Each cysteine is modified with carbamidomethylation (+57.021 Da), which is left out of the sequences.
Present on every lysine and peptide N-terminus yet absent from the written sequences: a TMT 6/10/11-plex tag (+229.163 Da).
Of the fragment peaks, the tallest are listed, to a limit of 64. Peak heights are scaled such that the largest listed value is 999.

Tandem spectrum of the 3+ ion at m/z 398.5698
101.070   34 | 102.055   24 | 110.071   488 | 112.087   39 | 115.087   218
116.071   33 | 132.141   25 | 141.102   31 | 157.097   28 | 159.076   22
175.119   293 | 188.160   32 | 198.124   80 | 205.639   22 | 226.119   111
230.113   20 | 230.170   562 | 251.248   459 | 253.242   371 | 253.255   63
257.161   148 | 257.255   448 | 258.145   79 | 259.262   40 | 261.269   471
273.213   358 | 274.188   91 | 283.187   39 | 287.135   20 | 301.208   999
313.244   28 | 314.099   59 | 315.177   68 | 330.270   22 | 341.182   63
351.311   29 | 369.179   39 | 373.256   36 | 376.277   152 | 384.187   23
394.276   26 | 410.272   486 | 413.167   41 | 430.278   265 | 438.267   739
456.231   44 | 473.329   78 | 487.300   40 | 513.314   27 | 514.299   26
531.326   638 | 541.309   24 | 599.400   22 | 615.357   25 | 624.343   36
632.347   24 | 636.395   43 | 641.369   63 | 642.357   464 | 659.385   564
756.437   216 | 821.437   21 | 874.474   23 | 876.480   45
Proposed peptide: AHPQTGVVR (99%)
Molecular formula: C49[13C]4H89N16[15N]O14; Error: -0.3 ppm; Explained intensity: 68%; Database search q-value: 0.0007; Order not fixed by the main ion series: none
Ion assignments: y1 at 175.119, y2 at 274.188, y3 at 373.256, y4 at 430.278, y5 at 531.326, y6 at 659.385, y7 at 756.437, b1 at 301.208, b2 at 438.267, y2-NH3 at 257.161, y5-H2O at 513.314, y5-NH3 at 514.299, y6-H2O at 641.369, y6-NH3 at 642.357, a1 at 273.213, a2 at 410.272, internal-GV at 157.097, internal-TG at 159.076, internal-PQ-CO at 198.124, internal-PQ at 226.119, internal-QT at 230.113, internal-TGV at 258.145, internal-QTG at 287.135, internal-PQTG at 384.187, immonium Q at 101.070, immonium H at 110.071, immonium R-NH3 at 112.087, whole tag at 230.170

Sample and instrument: The sample was prepared from Mytilus galloprovincialis. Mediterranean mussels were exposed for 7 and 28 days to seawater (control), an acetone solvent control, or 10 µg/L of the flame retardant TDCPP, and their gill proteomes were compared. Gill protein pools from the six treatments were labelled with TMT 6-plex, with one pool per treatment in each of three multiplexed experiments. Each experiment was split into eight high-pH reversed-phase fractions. Experimental condition: run type: fraction series; material: gills; mixed conditions: control, solvent control (acetone) and TDCPP 10 µg/L at 7 and 28 days; extract: high pH reversed-phase peptide fraction; fraction: fraction 4. Protease for the digest: trypsin. Run on LTQ Orbitrap Elite.